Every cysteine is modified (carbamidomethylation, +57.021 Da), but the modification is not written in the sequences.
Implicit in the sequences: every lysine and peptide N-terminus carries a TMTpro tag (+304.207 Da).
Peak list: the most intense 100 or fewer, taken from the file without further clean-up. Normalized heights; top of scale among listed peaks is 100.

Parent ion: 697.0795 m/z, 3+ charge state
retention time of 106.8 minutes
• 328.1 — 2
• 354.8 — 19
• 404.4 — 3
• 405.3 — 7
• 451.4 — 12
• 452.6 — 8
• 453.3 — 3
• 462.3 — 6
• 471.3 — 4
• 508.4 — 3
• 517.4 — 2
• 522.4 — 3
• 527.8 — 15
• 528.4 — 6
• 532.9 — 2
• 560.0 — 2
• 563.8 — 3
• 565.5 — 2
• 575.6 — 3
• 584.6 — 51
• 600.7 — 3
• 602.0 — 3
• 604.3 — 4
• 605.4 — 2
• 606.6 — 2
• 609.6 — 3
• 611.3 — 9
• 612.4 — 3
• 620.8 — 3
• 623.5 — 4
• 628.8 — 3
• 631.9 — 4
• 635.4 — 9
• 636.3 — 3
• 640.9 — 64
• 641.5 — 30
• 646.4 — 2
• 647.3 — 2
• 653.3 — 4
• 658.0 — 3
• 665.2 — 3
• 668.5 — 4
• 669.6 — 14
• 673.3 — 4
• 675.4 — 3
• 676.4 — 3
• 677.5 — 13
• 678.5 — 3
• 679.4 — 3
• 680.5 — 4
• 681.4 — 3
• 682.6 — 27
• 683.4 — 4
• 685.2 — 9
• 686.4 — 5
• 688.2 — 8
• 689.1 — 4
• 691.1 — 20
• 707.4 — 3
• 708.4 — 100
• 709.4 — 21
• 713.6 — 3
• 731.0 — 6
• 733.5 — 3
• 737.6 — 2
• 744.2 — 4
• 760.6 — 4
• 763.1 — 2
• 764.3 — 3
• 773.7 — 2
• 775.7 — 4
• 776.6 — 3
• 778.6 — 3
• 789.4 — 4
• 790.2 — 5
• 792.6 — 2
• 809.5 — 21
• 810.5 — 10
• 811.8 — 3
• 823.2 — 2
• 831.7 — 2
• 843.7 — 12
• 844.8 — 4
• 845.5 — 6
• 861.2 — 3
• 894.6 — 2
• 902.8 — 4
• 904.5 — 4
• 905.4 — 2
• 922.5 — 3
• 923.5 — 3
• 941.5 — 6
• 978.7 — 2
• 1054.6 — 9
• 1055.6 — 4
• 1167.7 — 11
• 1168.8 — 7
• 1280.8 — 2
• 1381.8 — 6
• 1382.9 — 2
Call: VLSSSYLLLTPCK - confident, 99%
Mods: only the fixed ones
Molecular formula: C83[13C]14H163N17[15N]4O26S
Matched intensity: 57%
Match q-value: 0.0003
Protein: Misato mitochondrial distribution and morphology regulator 1 (Msto1, A0A8I6AIT8)
Position in protein: 457-469
Protein's organism: Rattus norvegicus
Order not fixed by the main ion series: S4-Y6
Fragment assignments:
* 451.4 = y1
* 611.3 = y2
* 708.4 = y3
* 354.8 = y3++
* 809.5 = y4
* 922.5 = y5
* 843.7 = y12++
* 404.4 = b1
* 517.4 = b2
* 604.3 = b3
* 941.5 = b6
* 1054.6 = b7
* 527.8 = b7++
* 1167.7 = b8
* 584.6 = b8++
* 1280.8 = b9
* 640.9 = b9++
* 1381.8 = b10
* 904.5 = y5-H2O
* 682.6 = b10-H2O++
* 605.4 = b3 13C
* 612.4 = y2 13C
* 709.4 = y3 13C
* 810.5 = y4 13C
* 905.4 = y5-H2O 13C
* 1055.6 = b7 13C
* 1168.8 = b8 13C
* 1382.9 = b10 13C

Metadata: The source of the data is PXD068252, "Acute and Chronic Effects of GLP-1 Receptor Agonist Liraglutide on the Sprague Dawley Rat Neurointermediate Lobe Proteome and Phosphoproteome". The sample material stems from Rattus norvegicus. Conditions of this sample: material: neurointermediate lobe of pituitary; strain: Sprague Dawley; fraction: 12. Cleavage enzyme: trypsin. Acquired on Orbitrap Fusion Lumos with CID. The fragment scans are low resolution (about ±0.5 m/z).